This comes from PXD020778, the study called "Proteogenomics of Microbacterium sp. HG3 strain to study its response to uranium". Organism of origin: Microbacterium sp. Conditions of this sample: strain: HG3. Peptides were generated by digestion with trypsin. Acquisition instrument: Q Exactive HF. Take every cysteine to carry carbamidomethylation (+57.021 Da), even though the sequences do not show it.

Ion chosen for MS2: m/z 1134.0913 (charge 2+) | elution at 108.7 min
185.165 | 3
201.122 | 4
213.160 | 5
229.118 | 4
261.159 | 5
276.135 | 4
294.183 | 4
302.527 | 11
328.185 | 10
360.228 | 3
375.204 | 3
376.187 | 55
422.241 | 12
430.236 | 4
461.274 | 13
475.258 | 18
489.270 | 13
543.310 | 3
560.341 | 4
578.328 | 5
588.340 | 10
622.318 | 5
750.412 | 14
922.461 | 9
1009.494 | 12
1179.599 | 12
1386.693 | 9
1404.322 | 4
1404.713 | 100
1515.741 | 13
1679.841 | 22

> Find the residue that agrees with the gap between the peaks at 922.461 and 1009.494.
The step is 87.033; serine (S) has residue mass 87.032 and matches it.

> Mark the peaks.
294.183 y2 +FK | 422.241 y4 +GA | 578.328 y6 +GV | 750.412 y8 +AT | 922.461 y10 +GD | 1009.494 y11 +S | 1179.599 y13 +GL | 1404.713 y15 +PQ | 1679.841 y17 +FQ | 261.159 b2 +LF | 376.187 b3 +D | 489.270 b4 +I | 588.340 b5 +V | 1386.693 y15-H2O | 1515.741 y16-NH3 | 461.274 a4 | 560.341 a5 | 185.165 internal IV-CO | 201.122 internal LS | 213.160 internal IV | 229.118 internal DI | 276.135 internal FQ | 328.185 internal DIV | 360.228 internal IVF | 375.204 internal VFQ | 475.258 internal FDIV

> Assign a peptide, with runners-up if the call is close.
* LFDIVFQPQGLSGDATGVGAFK | 99%